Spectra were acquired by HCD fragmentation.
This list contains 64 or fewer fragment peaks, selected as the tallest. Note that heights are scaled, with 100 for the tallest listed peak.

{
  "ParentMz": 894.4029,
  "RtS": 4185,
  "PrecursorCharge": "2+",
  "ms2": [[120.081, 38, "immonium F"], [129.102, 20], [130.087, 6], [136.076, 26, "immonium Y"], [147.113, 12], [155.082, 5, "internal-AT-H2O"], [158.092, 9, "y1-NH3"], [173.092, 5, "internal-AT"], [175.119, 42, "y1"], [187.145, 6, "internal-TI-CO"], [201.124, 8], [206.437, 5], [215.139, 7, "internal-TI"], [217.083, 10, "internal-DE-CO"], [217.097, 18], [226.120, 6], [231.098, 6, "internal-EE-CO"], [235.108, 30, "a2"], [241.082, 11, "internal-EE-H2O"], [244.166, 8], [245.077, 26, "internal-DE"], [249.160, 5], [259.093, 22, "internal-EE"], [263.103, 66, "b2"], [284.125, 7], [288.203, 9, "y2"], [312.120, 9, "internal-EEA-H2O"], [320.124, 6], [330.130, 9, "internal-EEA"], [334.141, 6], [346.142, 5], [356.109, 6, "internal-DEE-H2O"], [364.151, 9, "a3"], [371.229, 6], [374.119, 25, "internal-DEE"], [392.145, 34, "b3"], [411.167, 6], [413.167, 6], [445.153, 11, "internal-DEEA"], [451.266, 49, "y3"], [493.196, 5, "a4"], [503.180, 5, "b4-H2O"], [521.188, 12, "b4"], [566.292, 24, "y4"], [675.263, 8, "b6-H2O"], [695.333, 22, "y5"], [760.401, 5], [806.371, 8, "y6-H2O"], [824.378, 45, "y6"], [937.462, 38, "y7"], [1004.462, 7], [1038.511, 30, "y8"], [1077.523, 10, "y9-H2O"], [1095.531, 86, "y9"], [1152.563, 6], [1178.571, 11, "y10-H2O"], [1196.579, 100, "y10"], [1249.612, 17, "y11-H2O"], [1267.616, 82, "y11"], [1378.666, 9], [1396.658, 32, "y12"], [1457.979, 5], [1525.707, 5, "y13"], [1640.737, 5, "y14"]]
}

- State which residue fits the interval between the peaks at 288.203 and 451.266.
  A residue mass of 163.063, that of tyrosine (Y), matches the observed gap of 163.063.

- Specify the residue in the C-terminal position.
  Arginine, symbol R.

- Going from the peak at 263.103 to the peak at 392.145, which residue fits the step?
  For a gap of 129.042, the match is glutamate (E), with residue mass 129.043.

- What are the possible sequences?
  FDEEATGTIQ(deam)EDYLR
Confidence: almost certain, 99%
Could also be: none

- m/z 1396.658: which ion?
  That peak, m/z 1396.658, is y12: the last 12 residues (EATGTIQEDYLR), charge 1+.